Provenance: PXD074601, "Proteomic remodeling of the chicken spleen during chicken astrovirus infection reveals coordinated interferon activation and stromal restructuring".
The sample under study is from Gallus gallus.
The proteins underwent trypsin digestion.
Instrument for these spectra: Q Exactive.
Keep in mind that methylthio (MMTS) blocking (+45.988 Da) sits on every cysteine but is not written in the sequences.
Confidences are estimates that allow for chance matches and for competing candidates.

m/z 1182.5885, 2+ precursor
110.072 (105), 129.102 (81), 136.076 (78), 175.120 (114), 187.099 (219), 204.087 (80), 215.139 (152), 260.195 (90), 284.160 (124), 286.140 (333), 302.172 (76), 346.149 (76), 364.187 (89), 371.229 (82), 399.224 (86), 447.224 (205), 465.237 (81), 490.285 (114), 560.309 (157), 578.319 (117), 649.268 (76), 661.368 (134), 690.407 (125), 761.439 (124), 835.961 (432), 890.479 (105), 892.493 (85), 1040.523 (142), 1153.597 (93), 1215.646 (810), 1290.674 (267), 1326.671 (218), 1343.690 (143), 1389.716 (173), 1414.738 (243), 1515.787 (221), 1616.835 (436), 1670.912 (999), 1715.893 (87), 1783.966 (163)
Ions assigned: 260.195 y2, 490.285 y4, 690.407 y6, 761.439 y7, 890.479 y8, 1215.646 y11, 1343.690 y12, 1414.738 y13, 1515.787 y14, 1616.835 y15, 1715.893 y16, 286.140 b3, 399.224 b4, 649.268 b6, 129.102 y1-18, 371.229 y3-18, 1326.671 y12-17, 215.139 internal LT, 284.160 internal TVT-18, 302.172 internal TVT
First choice: GEVLCTVTTAQPLDEASLTELK
Confidence: confident
Mods: only the fixed ones
Elemental formula: C100H170N24O37S2
Calculated monoisotopic mass: 2363.1600 Da
Precursor error: +1.0 ppm
Cleavages seen: 13 of 21
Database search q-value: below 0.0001
Protein match: ATP synthase peripheral stalk subunit OSCP, mitochondrial (ATP5O, A0A8V0Y9X9)
Position in protein: 163-184
Protein's organism: Gallus gallus
Measured neutral mass: 2363.162 Da